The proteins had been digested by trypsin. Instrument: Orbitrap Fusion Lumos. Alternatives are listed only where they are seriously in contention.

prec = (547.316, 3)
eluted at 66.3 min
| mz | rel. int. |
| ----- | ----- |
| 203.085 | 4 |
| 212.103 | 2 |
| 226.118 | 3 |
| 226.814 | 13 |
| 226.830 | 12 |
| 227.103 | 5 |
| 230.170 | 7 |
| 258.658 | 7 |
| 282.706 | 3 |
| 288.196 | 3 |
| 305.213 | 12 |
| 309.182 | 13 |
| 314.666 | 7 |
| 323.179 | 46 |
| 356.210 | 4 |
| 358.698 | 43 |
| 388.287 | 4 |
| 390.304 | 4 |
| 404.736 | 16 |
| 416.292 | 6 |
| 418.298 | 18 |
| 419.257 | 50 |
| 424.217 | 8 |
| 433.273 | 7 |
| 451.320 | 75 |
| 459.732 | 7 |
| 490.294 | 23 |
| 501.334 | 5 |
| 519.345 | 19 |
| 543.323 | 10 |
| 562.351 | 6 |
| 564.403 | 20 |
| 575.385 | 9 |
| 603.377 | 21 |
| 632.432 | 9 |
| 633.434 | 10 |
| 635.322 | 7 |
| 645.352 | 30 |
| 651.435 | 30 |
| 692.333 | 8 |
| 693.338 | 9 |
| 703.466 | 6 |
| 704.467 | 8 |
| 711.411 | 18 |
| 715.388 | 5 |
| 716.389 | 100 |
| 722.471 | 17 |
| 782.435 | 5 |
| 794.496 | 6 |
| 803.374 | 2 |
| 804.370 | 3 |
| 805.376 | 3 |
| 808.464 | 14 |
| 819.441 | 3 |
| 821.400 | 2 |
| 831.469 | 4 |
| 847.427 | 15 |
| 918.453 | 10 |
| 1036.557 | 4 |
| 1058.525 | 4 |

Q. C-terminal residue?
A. Lysine, written K.

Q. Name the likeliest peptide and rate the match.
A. [TMTpro]-NPEAMAASLK[TMTpro] - 0.99

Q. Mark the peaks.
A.
int. AM	203.09
int. PE	227.10
y2++	282.71
whole tag	305.21
b1	419.26
y1	451.32
y2	564.40
b3	645.35
y3	651.44
y4-H2O	704.47
b4	716.39
y4	722.47
b5	847.43
b8-H2O	1058.53
Likely also present: [TMTpro]-QGIPMPPAPGITR/3 at m/z 546.98, with b2 490.29, y5 543.32, b3 603.38, y7 711.41, y8 808.46, b5 831.47, y10 1036.56